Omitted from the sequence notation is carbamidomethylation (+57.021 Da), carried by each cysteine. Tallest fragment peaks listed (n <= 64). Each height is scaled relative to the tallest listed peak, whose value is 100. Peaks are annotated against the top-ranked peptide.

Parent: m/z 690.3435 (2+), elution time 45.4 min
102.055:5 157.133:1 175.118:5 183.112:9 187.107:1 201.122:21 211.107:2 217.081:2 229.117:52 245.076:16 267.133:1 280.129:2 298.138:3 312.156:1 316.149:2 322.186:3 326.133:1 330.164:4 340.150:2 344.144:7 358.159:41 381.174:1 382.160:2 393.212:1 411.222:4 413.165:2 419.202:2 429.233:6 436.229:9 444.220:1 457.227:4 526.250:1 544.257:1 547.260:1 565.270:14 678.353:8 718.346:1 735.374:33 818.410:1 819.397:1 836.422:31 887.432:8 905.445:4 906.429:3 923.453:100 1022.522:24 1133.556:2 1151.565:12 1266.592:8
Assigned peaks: 175.118 is y1 | 322.186 is y2 | 436.229 is y3 | 565.270 is y4 | 678.353 is y5 | 735.374 is y6 | 836.422 is y7 | 923.453 is y8 | 1022.522 is y9 | 1151.565 is y10 | 1266.592 is y11 | 229.117 is b2 | 358.159 is b3 | 457.227 is b4 | 544.257 is b5 | 419.202 is y3-NH3 | 547.260 is y4-H2O | 718.346 is y6-NH3 | 818.410 is y7-H2O | 819.397 is y7-NH3 | 905.445 is y8-H2O | 906.429 is y8-NH3 | 1133.556 is y10-H2O | 211.107 is b2-H2O | 340.150 is b3-H2O | 526.250 is b5-H2O | 201.122 is a2 | 330.164 is a3 | 429.233 is a4 | 187.107 is internal-VS | 217.081 is internal-DE-CO | 245.076 is internal-DE | 298.138 is internal-EVS-H2O | 316.149 is internal-EVS | 326.133 is internal-DEV-H2O | 344.144 is internal-DEV | 102.055 is Imm-E
Possible identities:
1. LDEVSTGIENFR: 99%
Mods: none | Elemental formula: C59H94N16O22 | Theoretical neutral mass: 1378.6729 Da | Error: -0.3 ppm | Intensity explained: 93% | Cleavages seen: 11 of 11 | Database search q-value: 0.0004 | Source protein: Tropomyosin-2-like (LOC116287308, A0A6P8H2K8) | Measured neutral mass: 1378.672 Da | Order not fixed by the main ion series: none

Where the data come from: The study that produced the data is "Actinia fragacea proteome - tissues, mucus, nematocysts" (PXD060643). Sample source (organism): Actinia fragacea. Experimental condition: extract: SDT buffer protein extract, trypsin digest. The digest was prepared with trypsin. MS used: Q Exactive HF.